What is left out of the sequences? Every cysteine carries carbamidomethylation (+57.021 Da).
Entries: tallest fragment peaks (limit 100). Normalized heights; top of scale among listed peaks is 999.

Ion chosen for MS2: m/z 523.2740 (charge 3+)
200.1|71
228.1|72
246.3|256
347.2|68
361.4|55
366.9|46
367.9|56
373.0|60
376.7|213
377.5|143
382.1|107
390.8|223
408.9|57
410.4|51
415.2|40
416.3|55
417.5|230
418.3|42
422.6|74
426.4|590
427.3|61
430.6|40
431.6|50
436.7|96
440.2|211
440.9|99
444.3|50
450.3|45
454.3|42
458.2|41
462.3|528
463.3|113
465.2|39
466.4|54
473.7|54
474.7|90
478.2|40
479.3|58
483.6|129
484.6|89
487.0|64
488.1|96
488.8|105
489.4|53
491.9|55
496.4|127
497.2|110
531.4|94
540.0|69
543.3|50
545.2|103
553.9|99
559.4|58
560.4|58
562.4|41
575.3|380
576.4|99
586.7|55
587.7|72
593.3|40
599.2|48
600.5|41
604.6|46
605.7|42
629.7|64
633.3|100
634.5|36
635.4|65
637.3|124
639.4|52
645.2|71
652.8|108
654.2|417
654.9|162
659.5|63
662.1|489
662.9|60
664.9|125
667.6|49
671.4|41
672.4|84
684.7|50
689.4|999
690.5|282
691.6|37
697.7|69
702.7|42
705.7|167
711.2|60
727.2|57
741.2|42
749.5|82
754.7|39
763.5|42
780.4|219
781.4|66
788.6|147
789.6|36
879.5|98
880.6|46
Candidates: {"ASKQW(diox)FVNITDVK": "90%"}
Precursor error: -2.6 ppm
Intensity explained: 43%
Bonds covered: 8 of 12
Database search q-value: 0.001
Order taken from the database: A1-S2, K3-Q4, T10-D11, V12-K13
Ion assignments: 246.3 is y2; 390.8 is b6^2; 415.2 is b4; 440.2 is b7^2; 444.3 is y4-H2O; 462.3 is y4; 463.3 is y4 iso1; 553.9 is b9^2; 575.3 is y5; 576.4 is y5 iso1; 633.3 is b5; 662.1 is b11^2; 672.4 is y6-NH3; 689.4 is y6; 690.5 is y6 iso1; 705.7 is y11^2; 780.4 is b6; 781.4 is b6 iso1; 788.6 is y7; 789.6 is y7 iso1; 879.5 is b7; 880.6 is b7 iso1

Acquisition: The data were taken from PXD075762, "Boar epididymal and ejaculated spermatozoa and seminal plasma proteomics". Species of origin: Sus scrofa domesticus. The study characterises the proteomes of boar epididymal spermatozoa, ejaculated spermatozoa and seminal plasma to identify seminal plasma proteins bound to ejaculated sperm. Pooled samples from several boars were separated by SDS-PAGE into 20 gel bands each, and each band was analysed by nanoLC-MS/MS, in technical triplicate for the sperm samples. Sample details: strain: Pietrain; material: ejaculated spermatozoa; health: mature fertile; fraction: gel band 3; extract: SDS extraction, SDS-PAGE in-gel tryptic digest. Protein digestion was performed with trypsin. Data were collected with CID fragmentation on LTQ Orbitrap Velos. Low-resolution MS/MS; allow 0.5 m/z on fragment masses.